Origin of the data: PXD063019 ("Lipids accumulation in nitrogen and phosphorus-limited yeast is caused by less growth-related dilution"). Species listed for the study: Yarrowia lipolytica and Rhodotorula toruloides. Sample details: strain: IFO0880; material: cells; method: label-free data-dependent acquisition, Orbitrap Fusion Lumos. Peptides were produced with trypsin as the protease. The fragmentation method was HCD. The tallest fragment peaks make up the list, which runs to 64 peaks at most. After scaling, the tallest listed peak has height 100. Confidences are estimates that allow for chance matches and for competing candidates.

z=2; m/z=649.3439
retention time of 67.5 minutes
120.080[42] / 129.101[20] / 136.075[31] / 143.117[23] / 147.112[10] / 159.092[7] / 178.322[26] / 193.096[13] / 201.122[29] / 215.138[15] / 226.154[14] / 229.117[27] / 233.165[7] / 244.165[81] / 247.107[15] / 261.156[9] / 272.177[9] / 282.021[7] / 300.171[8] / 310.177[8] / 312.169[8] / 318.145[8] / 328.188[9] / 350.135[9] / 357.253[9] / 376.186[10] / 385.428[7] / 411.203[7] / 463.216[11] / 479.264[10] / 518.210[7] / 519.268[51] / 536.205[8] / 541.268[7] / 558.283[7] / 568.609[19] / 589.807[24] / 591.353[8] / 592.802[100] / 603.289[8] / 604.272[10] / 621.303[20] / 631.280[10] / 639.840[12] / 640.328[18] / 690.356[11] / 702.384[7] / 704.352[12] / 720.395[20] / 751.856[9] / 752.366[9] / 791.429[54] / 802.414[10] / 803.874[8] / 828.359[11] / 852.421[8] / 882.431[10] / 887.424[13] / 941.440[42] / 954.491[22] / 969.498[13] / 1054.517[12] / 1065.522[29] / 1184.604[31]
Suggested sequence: IFT[Dehydrated]YAEAYLPK, fairly confident, 90%
Formula: C65H92N12O16
Calculated monoisotopic mass: 1296.6754 Da
Bond coverage: 9 of 10
Observed mass: 1296.673 Da
Stretches of unproven order: A7-Y8
Peak assignments:
120.080[42] imm. F / 129.101[20] y1-H2O / 136.075[31] imm. Y / 143.117[23] n/a / 147.112[10] y1 / 159.092[7] n/a / 178.322[26] n/a / 193.096[13] n/a / 201.122[29] n/a / 215.138[15] n/a / 226.154[14] y2-H2O / 229.117[27] n/a / 233.165[7] a2 / 244.165[81] y2 / 247.107[15] internal T[Dehydrated]Y / 261.156[9] b2 / 272.177[9] n/a / 282.021[7] n/a / 300.171[8] n/a / 310.177[8] n/a / 312.169[8] n/a / 318.145[8] internal T[Dehydrated]YA / 328.188[9] n/a / 350.135[9] n/a / 357.253[9] y3 / 376.186[10] n/a / 385.428[7] n/a / 411.203[7] n/a / 463.216[11] n/a / 479.264[10] n/a / 518.210[7] n/a / 519.268[51] y9++ / 536.205[8] n/a / 541.268[7] n/a / 558.283[7] n/a / 568.609[19] n/a / 589.807[24] n/a / 591.353[8] y5 / 592.802[100] y10++ / 603.289[8] n/a / 604.272[10] n/a / 621.303[20] n/a / 631.280[10] n/a / 639.840[12] n/a / 640.328[18] p-H2O++ / 690.356[11] n/a / 702.384[7] y6-H2O / 704.352[12] n/a / 720.395[20] y6 / 751.856[9] n/a / 752.366[9] n/a / 791.429[54] y7 / 802.414[10] n/a / 803.874[8] n/a / 828.359[11] n/a / 852.421[8] n/a / 882.431[10] n/a / 887.424[13] n/a / 941.440[42] b8 / 954.491[22] y8 / 969.498[13] n/a / 1054.517[12] b9 / 1065.522[29] n/a / 1184.604[31] y10